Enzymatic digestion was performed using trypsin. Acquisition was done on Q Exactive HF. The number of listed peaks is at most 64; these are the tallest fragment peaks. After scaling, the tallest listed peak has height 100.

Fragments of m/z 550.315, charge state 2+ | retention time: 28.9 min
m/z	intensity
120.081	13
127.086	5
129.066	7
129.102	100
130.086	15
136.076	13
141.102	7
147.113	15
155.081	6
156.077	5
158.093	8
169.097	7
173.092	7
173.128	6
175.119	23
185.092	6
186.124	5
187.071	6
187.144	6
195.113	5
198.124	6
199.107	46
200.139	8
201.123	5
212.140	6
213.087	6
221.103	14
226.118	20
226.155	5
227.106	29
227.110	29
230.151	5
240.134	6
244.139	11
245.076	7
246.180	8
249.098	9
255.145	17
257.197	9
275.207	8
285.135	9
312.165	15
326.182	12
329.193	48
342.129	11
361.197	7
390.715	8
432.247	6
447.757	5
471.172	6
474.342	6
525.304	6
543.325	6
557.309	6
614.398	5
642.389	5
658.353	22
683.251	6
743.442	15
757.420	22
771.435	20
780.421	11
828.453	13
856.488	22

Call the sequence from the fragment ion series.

Precursor record: m/z 550.315 | charge 2+ | neutral mass 1098.615 Da.

Beginning at water plus a proton (19.018), read the y ions from the C-terminus:
y1 175.119: +156.101 = R
y3 329.193: +154.074 = a gap that may be G + P (this step gives no order)
y5 557.309: +228.116 = a gap that may be D + L/I, or E + V (this step gives no order)
y6 658.353: +101.044 = T
y7 757.420: +99.067 = V
y8 856.488: +99.068 = V
What remains between the final y ion and the whole peptide (MH+)? 243.13 = a gap that may be D + K, or R + S (this step gives no order)

With a proton (1.007) as the starting point, the b ladder from the N-terminus reads:
b2 244.139: +243.132 = a gap that may be D + K, or R + S (this step gives no order)
b? 543.325: +299.186 = a gap (residues unknown)
b? 642.389: +99.064 = V
b? 771.435: +129.046 = E
b? 828.453: +57.018 = G
What remains between the final b ion and the whole peptide (MH+, less water)? 253.16 = a gap that may be P + R (this step gives no order)

Between the cleavages of b 828.453 and y 175.119, by the precursor mass: 97.06 = P

Together the steps give (243.132 Da)VVTVEGPR, with each open stretch written as its mass.

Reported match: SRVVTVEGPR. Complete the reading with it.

Gap 243.132 -> SR (243.133)
Its calculated mass is 1098.615 Da, and the precursor gives 1098.615.

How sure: very strong
Assignments:
mz,ion
158.09,y1-NH3
175.12,y1
227.11,b2-NH3
244.14,b2
255.15,y2-NH3
312.17,y3-NH3
326.18,b3-NH3
329.19,y3
543.33,b5
557.31,y5
614.40,a6
642.39,b6
658.35,y6
743.44,a7
757.42,y7
771.44,b7
828.45,b8
856.49,y8